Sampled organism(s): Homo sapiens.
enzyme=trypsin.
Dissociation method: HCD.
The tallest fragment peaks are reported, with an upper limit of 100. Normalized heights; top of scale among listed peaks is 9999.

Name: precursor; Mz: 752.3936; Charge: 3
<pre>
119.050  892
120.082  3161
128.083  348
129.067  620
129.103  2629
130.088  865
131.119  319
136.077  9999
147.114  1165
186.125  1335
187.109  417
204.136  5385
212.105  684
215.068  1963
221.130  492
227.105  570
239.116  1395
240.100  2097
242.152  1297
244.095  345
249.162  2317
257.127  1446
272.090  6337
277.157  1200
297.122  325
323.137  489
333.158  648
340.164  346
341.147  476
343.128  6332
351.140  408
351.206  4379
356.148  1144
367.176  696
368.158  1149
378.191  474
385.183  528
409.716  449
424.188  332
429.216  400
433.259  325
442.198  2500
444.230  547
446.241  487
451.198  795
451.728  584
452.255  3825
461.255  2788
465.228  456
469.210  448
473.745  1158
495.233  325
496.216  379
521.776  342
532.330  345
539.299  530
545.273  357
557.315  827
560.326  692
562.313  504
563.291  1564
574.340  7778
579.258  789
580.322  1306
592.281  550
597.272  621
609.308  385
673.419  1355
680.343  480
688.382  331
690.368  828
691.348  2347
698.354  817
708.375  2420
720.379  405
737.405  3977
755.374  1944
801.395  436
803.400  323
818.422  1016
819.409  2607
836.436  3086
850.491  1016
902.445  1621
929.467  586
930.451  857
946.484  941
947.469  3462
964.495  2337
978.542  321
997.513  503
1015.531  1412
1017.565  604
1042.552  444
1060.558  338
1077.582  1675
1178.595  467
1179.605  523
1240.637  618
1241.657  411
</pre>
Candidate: (+42.01)-GDGAVKQGFLYLQQQQTFGK [0.99]
Modifications: acetylation on the N-terminus
Molecular formula: C102H155N27O31
Matched intensity: 69%
Cleavages seen: 16 of 19
Residues the ladder does not order: G1-D2, K6-Q7
Fragment ions:
* 147.114 = y1 +K
* 204.136 = y2 +G
* 351.206 = y3 +F
* 452.255 = y4 +T
* 708.375 = y6 +QQ
* 836.436 = y7 +Q
* 964.495 = y8 +Q
* 1077.582 = y9 +L
* 1240.637 = y10 +Y
* 215.068 = b2 +(+42.01)-GD
* 272.090 = b3 +G
* 343.128 = b4 +A
* 442.198 = b5 +V
* 698.354 = b7 +KQ
* 755.374 = b8 +G
* 378.191 = b8 2+
* 902.445 = b9 +F
* 451.728 = b9 2+
* 1015.531 = b10 +L
* 1178.595 = b11 +Y
* 129.103 = y1-H2O
* 130.088 = y1-NH3
* 186.125 = y2-H2O
* 187.109 = y2-NH3
* 563.291 = y5-NH3
* 690.368 = y6-H2O
* 691.348 = y6-NH3
* 818.422 = y7-H2O
* 819.409 = y7-NH3
* 409.716 = y7-H2O 2+
* 946.484 = y8-H2O
* 947.469 = y8-NH3
* 473.745 = y8-H2O 2+
* 1060.558 = y9-NH3
* 424.188 = b5-H2O
* 680.343 = b7-H2O
* 997.513 = b10-H2O
* 244.095 = a3
* 129.067 = int. GA
* 242.152 = int. LQ
* 249.162 = int. LY-CO
* 257.127 = int. QQ
* 277.157 = int. LY
* 333.158 = int. QGF
* 446.241 = int. QGFL
* 461.255 = int. KQGF
* 120.082 = immonium F
* 136.077 = immonium Y
* 1179.605 = b11 M+1